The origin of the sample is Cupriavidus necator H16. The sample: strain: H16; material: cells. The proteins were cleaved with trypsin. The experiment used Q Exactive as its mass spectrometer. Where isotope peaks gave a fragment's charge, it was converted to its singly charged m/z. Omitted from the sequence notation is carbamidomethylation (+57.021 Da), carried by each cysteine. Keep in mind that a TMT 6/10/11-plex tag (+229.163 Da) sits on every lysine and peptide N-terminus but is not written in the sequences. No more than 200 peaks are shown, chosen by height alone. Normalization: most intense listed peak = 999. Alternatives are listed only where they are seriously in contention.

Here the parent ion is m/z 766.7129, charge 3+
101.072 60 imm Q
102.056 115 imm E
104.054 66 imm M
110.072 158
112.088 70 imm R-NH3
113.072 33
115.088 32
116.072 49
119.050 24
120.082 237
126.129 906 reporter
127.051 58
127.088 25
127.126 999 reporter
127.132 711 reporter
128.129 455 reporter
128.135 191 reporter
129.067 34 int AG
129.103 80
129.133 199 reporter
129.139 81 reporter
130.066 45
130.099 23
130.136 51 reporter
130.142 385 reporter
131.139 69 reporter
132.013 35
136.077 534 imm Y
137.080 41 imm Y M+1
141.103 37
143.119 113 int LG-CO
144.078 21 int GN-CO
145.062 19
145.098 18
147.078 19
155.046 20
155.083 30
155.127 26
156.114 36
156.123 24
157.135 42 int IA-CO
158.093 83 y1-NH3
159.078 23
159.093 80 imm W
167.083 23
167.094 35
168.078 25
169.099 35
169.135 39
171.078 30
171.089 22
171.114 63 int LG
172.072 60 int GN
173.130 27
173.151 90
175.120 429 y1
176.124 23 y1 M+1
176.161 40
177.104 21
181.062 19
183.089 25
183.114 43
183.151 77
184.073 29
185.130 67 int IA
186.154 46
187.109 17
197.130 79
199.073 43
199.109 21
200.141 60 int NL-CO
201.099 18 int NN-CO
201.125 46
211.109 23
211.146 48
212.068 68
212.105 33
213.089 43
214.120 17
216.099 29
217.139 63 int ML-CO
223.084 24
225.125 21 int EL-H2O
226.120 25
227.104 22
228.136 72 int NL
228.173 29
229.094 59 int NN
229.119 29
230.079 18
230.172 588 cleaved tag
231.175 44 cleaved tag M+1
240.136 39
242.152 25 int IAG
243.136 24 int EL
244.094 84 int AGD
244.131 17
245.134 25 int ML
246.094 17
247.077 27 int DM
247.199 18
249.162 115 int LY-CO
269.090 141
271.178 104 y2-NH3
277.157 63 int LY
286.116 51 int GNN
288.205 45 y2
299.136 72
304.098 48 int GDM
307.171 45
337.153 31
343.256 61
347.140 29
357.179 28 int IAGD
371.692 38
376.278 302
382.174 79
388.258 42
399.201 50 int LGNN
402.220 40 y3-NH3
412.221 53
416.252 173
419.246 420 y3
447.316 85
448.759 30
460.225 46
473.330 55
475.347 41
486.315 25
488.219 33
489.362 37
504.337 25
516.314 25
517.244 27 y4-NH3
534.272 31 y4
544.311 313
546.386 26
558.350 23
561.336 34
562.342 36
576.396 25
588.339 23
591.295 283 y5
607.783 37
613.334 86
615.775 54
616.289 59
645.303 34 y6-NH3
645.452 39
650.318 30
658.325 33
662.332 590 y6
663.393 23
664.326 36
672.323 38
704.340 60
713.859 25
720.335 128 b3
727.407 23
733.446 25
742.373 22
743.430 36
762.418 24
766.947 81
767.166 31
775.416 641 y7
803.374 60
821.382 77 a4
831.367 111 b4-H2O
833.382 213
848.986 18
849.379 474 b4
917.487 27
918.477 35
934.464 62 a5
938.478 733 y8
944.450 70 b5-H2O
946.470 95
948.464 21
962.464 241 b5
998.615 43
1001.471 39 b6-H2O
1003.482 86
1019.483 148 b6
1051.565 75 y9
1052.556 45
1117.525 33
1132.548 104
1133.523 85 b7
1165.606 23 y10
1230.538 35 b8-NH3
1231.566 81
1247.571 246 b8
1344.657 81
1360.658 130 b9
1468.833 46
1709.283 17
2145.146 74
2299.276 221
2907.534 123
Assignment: W[Oxidation]QCELGNNLYIAGDMLR
Reliability: 99%
Lower-ranked matches: none in contention
Calculated monoisotopic mass: 2297.1136 Da; Precursor mass error: +1.4 ppm; Explained intensity: 65%; Protein: Hypothetical membrane associated protein (H16_A2637, Q0K8F2); Position in protein: 62-78; Precursor neutral mass: 2297.117 Da; Residues the ladder does not order: W1-C3